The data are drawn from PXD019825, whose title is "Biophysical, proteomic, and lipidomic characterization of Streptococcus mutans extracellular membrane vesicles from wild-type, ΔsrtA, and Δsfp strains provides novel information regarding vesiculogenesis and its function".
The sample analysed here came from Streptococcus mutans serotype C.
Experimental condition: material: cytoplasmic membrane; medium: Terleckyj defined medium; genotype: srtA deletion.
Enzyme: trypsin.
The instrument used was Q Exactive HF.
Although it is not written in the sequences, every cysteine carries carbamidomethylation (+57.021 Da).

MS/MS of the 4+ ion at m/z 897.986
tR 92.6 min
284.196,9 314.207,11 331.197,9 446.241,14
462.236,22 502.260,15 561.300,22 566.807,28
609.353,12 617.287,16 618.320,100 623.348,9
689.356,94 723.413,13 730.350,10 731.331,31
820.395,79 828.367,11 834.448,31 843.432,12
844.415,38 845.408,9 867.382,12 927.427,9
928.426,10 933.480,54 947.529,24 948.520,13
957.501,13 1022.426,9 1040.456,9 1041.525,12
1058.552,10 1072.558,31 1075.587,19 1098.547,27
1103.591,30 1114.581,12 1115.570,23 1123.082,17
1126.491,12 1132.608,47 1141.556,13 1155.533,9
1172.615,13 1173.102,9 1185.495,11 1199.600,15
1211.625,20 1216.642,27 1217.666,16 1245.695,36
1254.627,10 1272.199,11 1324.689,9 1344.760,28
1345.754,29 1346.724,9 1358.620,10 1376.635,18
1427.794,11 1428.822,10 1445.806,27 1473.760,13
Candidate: IAVIHDGQIQGIVTPETTNKQELGILMAGGSIER [90%]
Monoisotopic mass: 3587.8981 Da; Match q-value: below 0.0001; Species: Streptococcus mutans; Measured neutral mass: 3587.915 Da; Stretches of unproven order: I1-V3, I4-Q8, P15-K20, Q21-L23, G24-I25, G30-R34
Peak identities: [(284.196, "b3"), (314.207, "internal-IVT"), (561.300, "y5"), (566.807, "b11²⁺"), (618.320, "y6"), (623.348, "b12²⁺"), (689.356, "y7"), (723.413, "b14²⁺"), (820.395, "y8"), (834.448, "b8"), (933.480, "y9"), (947.529, "b9"), (1072.558, "y20²⁺"), (1075.587, "b10"), (1103.591, "y11"), (1114.581, "b11-H2O"), (1115.570, "b11-NH3"), (1123.082, "y21²⁺"), (1132.608, "b11"), (1172.615, "y22²⁺"), (1245.695, "b12"), (1344.760, "b13"), (1345.754, "b13+i"), (1427.794, "b14-H2O"), (1445.806, "b14"), (1473.760, "y14")]